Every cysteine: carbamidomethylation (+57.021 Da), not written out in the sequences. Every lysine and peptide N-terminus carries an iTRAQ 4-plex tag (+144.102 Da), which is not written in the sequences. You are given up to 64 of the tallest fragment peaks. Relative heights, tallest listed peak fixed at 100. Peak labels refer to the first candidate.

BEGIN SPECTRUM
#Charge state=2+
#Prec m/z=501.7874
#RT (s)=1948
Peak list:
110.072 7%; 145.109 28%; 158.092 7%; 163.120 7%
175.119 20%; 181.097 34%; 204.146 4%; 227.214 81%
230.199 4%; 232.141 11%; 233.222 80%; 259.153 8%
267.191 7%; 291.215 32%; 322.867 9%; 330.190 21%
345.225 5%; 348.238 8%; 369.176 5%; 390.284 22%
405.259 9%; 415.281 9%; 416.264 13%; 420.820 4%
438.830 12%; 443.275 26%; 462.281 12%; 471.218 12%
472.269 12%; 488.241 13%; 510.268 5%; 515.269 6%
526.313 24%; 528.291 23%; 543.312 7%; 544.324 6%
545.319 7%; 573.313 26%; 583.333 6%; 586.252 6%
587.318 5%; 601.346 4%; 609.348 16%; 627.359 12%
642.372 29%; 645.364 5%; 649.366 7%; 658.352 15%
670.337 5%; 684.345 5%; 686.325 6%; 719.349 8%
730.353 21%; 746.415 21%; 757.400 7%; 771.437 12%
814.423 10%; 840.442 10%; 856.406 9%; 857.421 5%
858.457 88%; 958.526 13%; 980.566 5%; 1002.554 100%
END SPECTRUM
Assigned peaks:
y_1	175.119
y_4	488.241
y_5	587.318
y_6	658.352
y_7	771.437
b_1	232.141
b_2	345.225
b_3	416.264
y_1-NH3	158.092
y_4-NH3	471.218
a_1	204.146
tag ion	145.109
Possible identities: {"SIAVPSER": "90%"}
Share of listed intensity explained: 14%
Backbone bonds with an ion: 5 of 7
Protein: UvrABC system protein A (uvrA, Q50968)
Precursor neutral mass: 1001.560 Da

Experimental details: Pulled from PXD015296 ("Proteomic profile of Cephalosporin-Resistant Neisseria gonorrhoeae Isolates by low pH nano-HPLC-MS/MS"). Taxonomy: Neisseria gonorrhoeae. The study compares the whole-cell proteomes of three extended-spectrum cephalosporin-resistant Neisseria gonorrhoeae clinical isolates with the susceptible reference strain ATCC 49226 to explore resistance mechanisms. All four strains were labelled with iTRAQ 4plex, mixed, and fractionated by high-pH reversed-phase chromatography before low-pH nano-LC-MS/MS. Sample conditions: material: cells; medium: GC agar; time: 20 h growth; extract: whole-cell lysate, tryptic peptides; itraq channels: reference strain ATCC 49226 (114) and three cephalosporin-resistant clinical isolates (115, 116, 117). Digestion enzyme: trypsin. Acquisition was done on Q Exactive.